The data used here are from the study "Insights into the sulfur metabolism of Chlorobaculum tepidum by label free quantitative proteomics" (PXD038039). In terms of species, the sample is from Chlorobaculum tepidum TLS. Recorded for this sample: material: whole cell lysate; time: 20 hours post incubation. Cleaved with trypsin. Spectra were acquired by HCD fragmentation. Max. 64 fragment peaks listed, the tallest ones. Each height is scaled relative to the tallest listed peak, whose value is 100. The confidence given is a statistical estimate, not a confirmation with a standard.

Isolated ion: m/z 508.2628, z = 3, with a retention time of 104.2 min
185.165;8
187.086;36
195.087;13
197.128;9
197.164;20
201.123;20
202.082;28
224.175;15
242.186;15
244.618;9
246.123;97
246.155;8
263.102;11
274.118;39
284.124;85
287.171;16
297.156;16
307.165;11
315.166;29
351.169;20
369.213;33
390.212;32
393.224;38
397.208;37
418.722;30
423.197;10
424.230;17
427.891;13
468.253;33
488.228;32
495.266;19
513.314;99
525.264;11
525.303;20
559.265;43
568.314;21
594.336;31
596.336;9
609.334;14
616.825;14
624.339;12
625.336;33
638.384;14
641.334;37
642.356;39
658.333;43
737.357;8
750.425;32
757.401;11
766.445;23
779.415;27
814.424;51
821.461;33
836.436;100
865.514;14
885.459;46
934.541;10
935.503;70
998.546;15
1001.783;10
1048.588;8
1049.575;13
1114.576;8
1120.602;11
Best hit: SWNSIVGHEPQLR
Match confidence: 99%
Could also be: none in contention
Modified residues: none; Formula: C67H103N21O20; Theoretical neutral mass: 1521.7688 Da; Precursor mass error: -1.5 ppm; Bonds covered: 8 of 12; Protein match: DNA polymerase III, delta subunit, putative (CT1606, Q8KC20); Organism: Chlorobaculum tepidum
Identified fragments:
y4 513.314
y5 642.356
y6 779.415
y6^2 390.212
y7 836.436
y7^2 418.722
y8 935.503
y8^2 468.253
y9 1048.588
y10^2 568.314
y11^2 625.336
b2 274.118
y11-NH3^2 616.825
a2 246.123
NSI-H2O internal 297.156
NSI internal 315.166
VGHE internal 423.197
Likely also present: KLPADIAGVVAHGM[+15.9949]K/3 at m/z 508.29, with b2 242.186, y3 351.169, y4 488.228, b5 525.303, y5 559.265, b6 638.384, y6 658.333, y7 757.401, b8 766.445, y8 814.424, b9 865.514, y9 885.459, y10 998.546